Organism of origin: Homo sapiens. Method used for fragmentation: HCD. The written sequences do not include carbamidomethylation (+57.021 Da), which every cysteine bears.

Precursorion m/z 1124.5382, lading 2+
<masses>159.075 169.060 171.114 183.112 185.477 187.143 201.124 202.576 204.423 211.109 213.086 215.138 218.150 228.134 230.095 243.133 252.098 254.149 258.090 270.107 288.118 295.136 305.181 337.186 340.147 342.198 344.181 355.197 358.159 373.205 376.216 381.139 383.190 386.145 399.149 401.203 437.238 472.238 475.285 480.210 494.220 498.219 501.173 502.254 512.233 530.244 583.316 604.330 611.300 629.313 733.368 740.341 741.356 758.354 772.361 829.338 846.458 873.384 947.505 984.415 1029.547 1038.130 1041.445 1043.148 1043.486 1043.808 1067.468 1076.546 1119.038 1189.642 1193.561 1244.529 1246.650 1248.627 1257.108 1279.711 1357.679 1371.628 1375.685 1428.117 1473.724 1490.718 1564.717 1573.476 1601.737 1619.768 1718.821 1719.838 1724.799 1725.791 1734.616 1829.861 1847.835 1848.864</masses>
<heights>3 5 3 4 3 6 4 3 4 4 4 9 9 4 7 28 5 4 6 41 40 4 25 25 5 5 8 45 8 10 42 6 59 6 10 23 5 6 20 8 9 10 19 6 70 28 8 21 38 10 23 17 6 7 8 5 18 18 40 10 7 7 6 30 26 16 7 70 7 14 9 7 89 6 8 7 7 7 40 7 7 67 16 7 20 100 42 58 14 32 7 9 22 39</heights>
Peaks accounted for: {"y2": 218.15, "y3": 305.18, "y4": 376.22, "y5": 475.29, "y6": 604.33, "y7": 733.37, "y8": 846.46, "y9": 947.51, "y10": 1076.55, "y11": 1189.64, "y12": 1246.65, "y13": 1375.69, "y14": 1490.72, "y15": 1619.77, "y16": 1718.82, "b3": 288.12, "b4": 401.20, "b5": 530.24, "b6": 629.31, "b7": 758.35, "b8": 873.38, "y2-NH3": 201.12, "y13-H2O": 1357.68, "y15-H2O": 1601.74, "y17-H2O": 1829.86, "b2-H2O": 169.06, "b3-H2O": 270.11, "b4-H2O": 383.19, "b5-H2O": 512.23, "b6-H2O": 611.30, "b7-H2O": 740.34, "b9-H2O": 984.42, "b10-H2O": 1041.45, "a2": 159.08, "a4": 373.21, "internal-GI": 171.11, "internal-TI-CO": 187.14, "internal-TI": 215.14, "internal-IE": 243.13, "internal-EVE-H2O": 340.15, "internal-TIE": 344.18, "internal-EVE": 358.16, "y16 iso1": 1719.84}
Interpretation: EGTIEVEDEGIETLEEVASAK (0.99)
Formula: C94H154N22O41; Calculated monoisotopic mass: 2247.0642 Da; Explained intensity: 69%; Cleavages seen: 17 of 20; Organism: Homo sapiens; Observed mass: 2247.062 Da; Order not shown by the fragments: E1-T3, A20-K21